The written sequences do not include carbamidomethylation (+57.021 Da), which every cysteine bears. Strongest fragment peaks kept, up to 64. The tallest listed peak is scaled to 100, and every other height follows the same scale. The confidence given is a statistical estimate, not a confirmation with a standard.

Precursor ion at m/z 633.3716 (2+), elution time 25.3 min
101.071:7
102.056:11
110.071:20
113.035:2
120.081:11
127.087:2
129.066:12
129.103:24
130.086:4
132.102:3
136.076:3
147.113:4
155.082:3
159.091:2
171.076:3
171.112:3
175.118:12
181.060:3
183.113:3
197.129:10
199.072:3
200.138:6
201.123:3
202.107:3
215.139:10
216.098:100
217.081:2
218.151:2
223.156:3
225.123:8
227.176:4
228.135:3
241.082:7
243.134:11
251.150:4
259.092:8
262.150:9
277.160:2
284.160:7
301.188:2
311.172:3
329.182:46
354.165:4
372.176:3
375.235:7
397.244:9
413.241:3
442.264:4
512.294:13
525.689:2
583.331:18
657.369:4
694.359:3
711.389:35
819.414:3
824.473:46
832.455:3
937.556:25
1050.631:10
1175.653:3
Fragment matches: 175.12 (y1 +R), 262.15 (y2 +S), 375.24 (y3 +L), 512.29 (y4 +H), 583.33 (y5 +A), 711.39 (y6 +Q), 824.47 (y7 +L), 937.56 (y8 +L), 1050.63 (y9 +L), 216.10 (b2 +TN), 329.18 (b3 +L), 442.26 (b4 +L), 694.36 (y6-17), 199.07 (b2-17), 311.17 (b3-18), 301.19 (a3), 183.11 (internal-LS-18), 200.14 (internal-NL-28), 201.12 (internal-LS), 223.16 (internal-HL-28), 227.18 (internal-LL), 228.14 (internal-NL), 251.15 (internal-HL), 101.07 (immonium Q), 110.07 (immonium H)
Ranking:
* TNLLLQAHLSR 0.99
Formula: C55H96N18O16; Monoisotopic mass: 1264.7252 Da; Error: +2.7 ppm; Share of listed intensity explained: 67%; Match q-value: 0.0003; Source protein: U5 small nuclear ribonucleoprotein 200 kDa helicase (SNRNP200, O75643); Position in protein: 1891-1901; Taxon: Homo sapiens; Precursor neutral mass: 1264.729 Da; Order taken from the database: T1-N2

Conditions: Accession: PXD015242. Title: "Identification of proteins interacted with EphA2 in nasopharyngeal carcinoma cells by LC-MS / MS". Material from Homo sapiens was analysed. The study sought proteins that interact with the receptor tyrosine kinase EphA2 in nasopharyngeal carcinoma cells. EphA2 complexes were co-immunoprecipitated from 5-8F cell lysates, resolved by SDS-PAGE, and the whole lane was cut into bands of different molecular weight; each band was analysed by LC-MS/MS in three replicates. The sample: strain: 5-8F nasopharyngeal carcinoma cell line; material: cell lysate; health: nasopharyngeal carcinoma; extract: anti-EphA2 co-immunoprecipitate, SDS-PAGE in-gel tryptic digest. Protease used: trypsin. The peptide ions were fragmented by HCD; the mass spectrometer was Q Exactive.